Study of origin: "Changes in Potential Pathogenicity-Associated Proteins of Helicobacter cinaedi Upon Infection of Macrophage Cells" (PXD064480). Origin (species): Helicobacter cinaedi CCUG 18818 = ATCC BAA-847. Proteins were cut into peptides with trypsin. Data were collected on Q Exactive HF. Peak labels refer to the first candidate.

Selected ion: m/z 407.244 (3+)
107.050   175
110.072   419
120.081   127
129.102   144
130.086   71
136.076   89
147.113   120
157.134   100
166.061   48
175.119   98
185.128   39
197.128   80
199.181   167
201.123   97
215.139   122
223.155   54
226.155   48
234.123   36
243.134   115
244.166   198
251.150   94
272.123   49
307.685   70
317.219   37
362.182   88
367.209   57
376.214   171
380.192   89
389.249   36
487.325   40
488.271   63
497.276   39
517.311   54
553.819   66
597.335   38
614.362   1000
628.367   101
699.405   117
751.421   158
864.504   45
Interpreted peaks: 175.119 [y(1)+], 389.249 [y(3)+], 517.311 [y(4)+], 614.362 [y(5)+], 307.685 [y(5)++], 751.421 [y(6)+], 376.214 [y(6)++], 864.504 [y(7)+], 497.276 [y(8)++], 553.819 [y(9)++], 597.335 [y(5)-NH3+], 367.209 [y(6)-H2O++], 488.271 [y(8)-H2O++], 199.181 [a(2)+], 197.128 [internal-TL-H2O], 215.139 [internal-TL], 223.155 [internal-IH-CO], 243.134 [internal-LE], 251.150 [internal-IH], 362.182 [internal-EIH-H2O], 380.192 [internal-EIH], 110.072 [Imm-H]
Best candidate: ILEIHPQTLR (confidence 0.99)
PTMs: none | Calculated mass: 1218.7085 Da | Intensity explained: 66% | Bonds covered: 8 of 9 | Protein match: Heat shock transcriptional regulator (hspR, A0AAI8MLS6) | Location: 17-26 | Taxon: Helicobacter cinaedi | Neutral mass: 1218.710 Da